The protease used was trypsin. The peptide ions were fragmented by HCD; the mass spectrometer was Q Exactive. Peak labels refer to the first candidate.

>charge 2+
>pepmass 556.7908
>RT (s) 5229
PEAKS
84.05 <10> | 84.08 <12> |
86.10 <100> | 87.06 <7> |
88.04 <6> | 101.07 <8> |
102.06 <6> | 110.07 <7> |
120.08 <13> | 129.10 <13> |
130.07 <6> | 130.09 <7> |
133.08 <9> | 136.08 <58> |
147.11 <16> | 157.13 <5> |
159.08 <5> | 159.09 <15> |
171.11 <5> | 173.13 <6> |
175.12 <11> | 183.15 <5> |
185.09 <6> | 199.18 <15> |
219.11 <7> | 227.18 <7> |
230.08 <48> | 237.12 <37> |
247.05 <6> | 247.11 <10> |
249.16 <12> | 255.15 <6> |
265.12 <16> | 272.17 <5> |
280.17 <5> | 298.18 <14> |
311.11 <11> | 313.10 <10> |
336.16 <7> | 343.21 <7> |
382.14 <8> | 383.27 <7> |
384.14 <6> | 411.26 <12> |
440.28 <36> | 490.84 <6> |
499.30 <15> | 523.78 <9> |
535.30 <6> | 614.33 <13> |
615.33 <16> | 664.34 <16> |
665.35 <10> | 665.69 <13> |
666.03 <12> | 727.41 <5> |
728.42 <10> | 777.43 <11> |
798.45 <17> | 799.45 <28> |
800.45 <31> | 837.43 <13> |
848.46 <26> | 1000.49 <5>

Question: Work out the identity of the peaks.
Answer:
- 175.12: y1 +R
- 535.30: y4 +VFN
- 664.34: y5 +E
- 777.43: y6 +I
- 848.46: y7 +A
- 265.12: b2 +TY
- 336.16: b3 +A
- 247.11: b2-H2O
- 237.12: a2
- 84.05: immonium E-H2O
- 86.10: immonium L/I
- 87.06: immonium N
- 102.06: immonium E
- 120.08: immonium F
- 136.08: immonium Y

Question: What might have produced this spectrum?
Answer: TYAIEVFNR
Match confidence: firm
Next best: none close

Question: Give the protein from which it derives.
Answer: Nuclear polyadenylated RNA-binding protein 3 (NAB3, P38996), residues 465 to 473.

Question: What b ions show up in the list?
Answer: b2 and b3.

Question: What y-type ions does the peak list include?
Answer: y1, y4, y5, y6 and y7.